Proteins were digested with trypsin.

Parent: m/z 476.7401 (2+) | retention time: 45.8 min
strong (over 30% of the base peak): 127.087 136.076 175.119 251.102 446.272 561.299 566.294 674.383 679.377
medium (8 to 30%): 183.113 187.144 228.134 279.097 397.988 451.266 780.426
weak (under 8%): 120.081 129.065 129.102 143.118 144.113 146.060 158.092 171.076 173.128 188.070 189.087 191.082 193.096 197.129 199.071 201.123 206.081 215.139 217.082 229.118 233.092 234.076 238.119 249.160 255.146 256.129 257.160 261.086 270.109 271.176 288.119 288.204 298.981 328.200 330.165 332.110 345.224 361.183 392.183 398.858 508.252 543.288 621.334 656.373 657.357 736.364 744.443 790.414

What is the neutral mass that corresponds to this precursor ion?
M = (m/z − 1.00728) × 2 = 951.466 Da.

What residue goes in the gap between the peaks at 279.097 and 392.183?
Observed difference: 113.086. Matching residue: leucine or isoleucine (L/I). Residue mass: 113.084.

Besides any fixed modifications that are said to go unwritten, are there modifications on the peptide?
No modification to report.

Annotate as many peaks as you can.
251.102 -> a2 | 561.299 -> y5 | 446.272 -> y4 | 674.383 -> y6 | 175.119 -> y1 | 136.076 -> Y immonium | 279.097 -> b2 | 257.160 -> y2-NH3 | 158.092 -> y1-NH3 | 201.123 -> internal-ID-CO | 345.224 -> y3 | 543.288 -> y5-H2O | 217.082 -> internal-DT | 270.109 -> internal-DTA-H2O | 189.087 -> internal-DT-CO | 229.118 -> internal-ID | 288.119 -> internal-DTA | 392.183 -> b3 | 330.165 -> internal-IDT | 199.071 -> internal-DT-H2O | 656.373 -> y6-H2O | 261.086 -> b2-H2O | 328.200 -> y3-NH3 | 657.357 -> y6-NH3

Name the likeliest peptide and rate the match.
1. DYIDTAVR (confidence 0.99)

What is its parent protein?
40S ribosomal protein S3 (PTSG_02490, F2U2C5, Salpingoeca rosetta), residues 166 to 173.

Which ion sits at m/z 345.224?
The ion y3 accounts for m/z 345.224: the last 3 residues (AVR), charge 1+.